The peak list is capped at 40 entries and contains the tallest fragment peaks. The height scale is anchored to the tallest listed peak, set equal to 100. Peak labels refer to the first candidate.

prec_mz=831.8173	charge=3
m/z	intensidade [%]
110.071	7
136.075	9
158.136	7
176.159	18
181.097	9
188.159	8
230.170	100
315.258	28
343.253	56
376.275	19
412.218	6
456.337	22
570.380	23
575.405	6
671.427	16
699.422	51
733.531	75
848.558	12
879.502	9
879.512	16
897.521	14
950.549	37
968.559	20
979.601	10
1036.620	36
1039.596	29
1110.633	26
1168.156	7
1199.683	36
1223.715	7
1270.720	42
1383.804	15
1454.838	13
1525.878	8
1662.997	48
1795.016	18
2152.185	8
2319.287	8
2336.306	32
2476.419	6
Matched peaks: y1 +K[TMT6plex] 376.275 | y2 +K[TMT6plex] 733.531 | y3 +D 848.558 | y4 +M 979.601 | y5 +G 1036.620 | y6 +Y 1199.683 | y7 +A 1270.720 | y8 +I 1383.804 | y9 +A 1454.838 | y10 +A 1525.878 | y13 +PTA 1795.016 | b1 +[TMT6plex]-I 343.253 | b2 +I 456.337 | b3 +N 570.380 | b4 +E 699.422 | b6 +PT 897.521 | b7 +A 968.559 | b8 +A 1039.596 | b9 +A 1110.633 | b10 +I 1223.715 | b6-H2O 879.512 | b7-H2O 950.549 | a1 315.258 | a4 671.427 | int. PTAAA 412.218 | immonium Y 136.075 | intact tag 230.170
Peptide candidates:
- [TMT6plex]-IINEPTAAAIAYGMDK[TMT6plex]K[TMT6plex], firm
Molecular formula: C104[13C]12H192N23[15N]3O31S; Theoretical neutral mass: 2492.4281 Da; Error: +0.8 ppm; Species: Nematostella vectensis; Observed mass: 2492.430 Da; Order not shown by the fragments: P5-T6

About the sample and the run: Species sampled: Nematostella vectensis. Mesoglea decellularized with N-lauryl-sarcosinate and water washes; proteins solubilized in 1 M DTT at 90 °C, TCA precipitated, SP3 trypsin digestion, TMT10plex labelling pooled as TMT9plex, offline high pH RP fractionation, LC-MS/MS on Q Exactive. Sample conditions: material: decellularized mesoglea (extracellular matrix). Proteolytic enzyme: trypsin. Run on Q Exactive.